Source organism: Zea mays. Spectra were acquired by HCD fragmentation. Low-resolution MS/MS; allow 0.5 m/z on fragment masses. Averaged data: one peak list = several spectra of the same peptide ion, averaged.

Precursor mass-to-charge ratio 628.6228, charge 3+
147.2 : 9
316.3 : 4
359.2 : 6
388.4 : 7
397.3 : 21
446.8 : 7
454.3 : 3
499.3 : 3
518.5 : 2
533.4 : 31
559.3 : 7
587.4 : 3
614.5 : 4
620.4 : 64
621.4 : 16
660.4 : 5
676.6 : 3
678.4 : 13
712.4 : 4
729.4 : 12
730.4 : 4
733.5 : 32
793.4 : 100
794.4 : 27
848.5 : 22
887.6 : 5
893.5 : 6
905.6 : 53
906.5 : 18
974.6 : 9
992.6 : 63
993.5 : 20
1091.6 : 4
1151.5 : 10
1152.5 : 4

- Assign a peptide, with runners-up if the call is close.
  M[Oxidation]SKDEADVSGDLSGLTDK, 0.99

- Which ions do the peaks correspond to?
  147.2 -> y1 +K | 533.4 -> y5 | 620.4 -> y6 +S | 733.5 -> y7 +L | 848.5 -> y8 +D | 905.6 -> y9 +G | 992.6 -> y10 +S | 1091.6 -> y11 +V | 678.4 -> b6 | 793.4 -> b7 +D | 397.3 -> b7++ | 446.8 -> b8++ +V | 1151.5 -> b11 +SGD | 676.6 -> b13++ +LS | 887.6 -> y9-H2O | 974.6 -> y10-H2O | 660.4 -> b6-H2O | 621.4 -> y6 13C | 794.4 -> b7 13C | 906.5 -> y9 13C | 993.5 -> y10 13C | 1152.5 -> b11 13C